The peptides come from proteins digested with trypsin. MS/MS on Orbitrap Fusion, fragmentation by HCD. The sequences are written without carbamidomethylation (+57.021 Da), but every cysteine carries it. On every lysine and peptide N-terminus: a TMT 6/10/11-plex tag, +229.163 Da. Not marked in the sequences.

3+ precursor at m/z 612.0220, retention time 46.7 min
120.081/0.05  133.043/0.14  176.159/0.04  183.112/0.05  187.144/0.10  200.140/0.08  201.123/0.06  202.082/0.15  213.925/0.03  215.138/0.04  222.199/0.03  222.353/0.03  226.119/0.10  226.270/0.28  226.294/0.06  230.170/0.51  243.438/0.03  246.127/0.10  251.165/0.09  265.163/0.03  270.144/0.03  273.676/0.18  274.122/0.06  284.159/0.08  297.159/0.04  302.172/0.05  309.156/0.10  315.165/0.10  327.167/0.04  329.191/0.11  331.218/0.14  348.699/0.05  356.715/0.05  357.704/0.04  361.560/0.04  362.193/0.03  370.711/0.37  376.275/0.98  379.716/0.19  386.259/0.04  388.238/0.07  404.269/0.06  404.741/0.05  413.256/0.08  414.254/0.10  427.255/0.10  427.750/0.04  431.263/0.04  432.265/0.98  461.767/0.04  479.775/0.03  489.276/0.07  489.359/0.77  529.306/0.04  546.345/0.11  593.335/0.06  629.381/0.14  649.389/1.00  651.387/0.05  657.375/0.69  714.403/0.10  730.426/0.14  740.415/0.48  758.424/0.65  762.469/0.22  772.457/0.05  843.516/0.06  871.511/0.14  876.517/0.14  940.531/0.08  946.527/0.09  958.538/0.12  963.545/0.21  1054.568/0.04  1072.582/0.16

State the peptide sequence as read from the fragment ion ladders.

The precursor at m/z 612.0220, charge 3+, has a neutral mass of 1833.044 Da.

y-ion series, C-terminus onward, starting at 19.018 (water plus a proton):
y1 376.275: +357.257 = K(+229.16)
y2 489.359: +113.084 = L/I
y3 649.389: +160.030 = C(+57.02)
y4 762.469: +113.080 = L/I
y5 876.517: +114.048 = N
y6 963.545: +87.028 = S
Going from the last y ion to the whole peptide (MH+): 870.51 = a gap of unknown composition

With a proton (1.007) as the starting point, the b ladder from the N-terminus reads:
b1 331.218: +330.211 = T with the terminal +229.16
b2 432.265: +101.047 = T
b4 657.375: +225.110 = maybe P + Q; order not shown
b5 758.424: +101.049 = T
b6 871.511: +113.087 = L/I
b7 958.538: +87.027 = S
b8 1072.582: +114.044 = N

Putting the steps together: TT[225.110]TLSNLCLK. This is not a full sequence. L stands for leucine or isoleucine, which have the same mass.

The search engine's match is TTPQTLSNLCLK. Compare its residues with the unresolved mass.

The gap of 225.110 is PQ, calculated 225.111.
Its calculated mass is 1833.044 Da, and the precursor gives 1833.044.

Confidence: 99%
Marked peaks: 133.043 -> imm. C(cam), 183.112 -> internal LS-H2O, 187.144 -> internal TL-CO, 201.123 -> internal LS, 202.082 -> internal SN, 215.138 -> internal TL, 226.119 -> internal PQ, 230.170 -> tag ion, 246.127 -> internal LC-CO, 274.122 -> internal LC, 284.159 -> internal TLS-H2O, 302.172 -> internal TLS, 309.156 -> internal TPQ-H2O, 315.165 -> internal LSN, 327.167 -> internal TPQ, 331.218 -> b1, 376.275 -> y1, 404.269 -> a2, 414.254 -> b2-H2O, 432.265 -> b2, 489.359 -> y2, 629.381 -> a4, 649.389 -> y3, 657.375 -> b4, 730.426 -> a5, 740.415 -> b5-H2O, 758.424 -> b5, 762.469 -> y4, 843.516 -> a6, 871.511 -> b6, 876.517 -> y5, 940.531 -> b7-H2O, 946.527 -> y6-NH3, 958.538 -> b7, 963.545 -> y6, 1054.568 -> b8-H2O, 1072.582 -> b8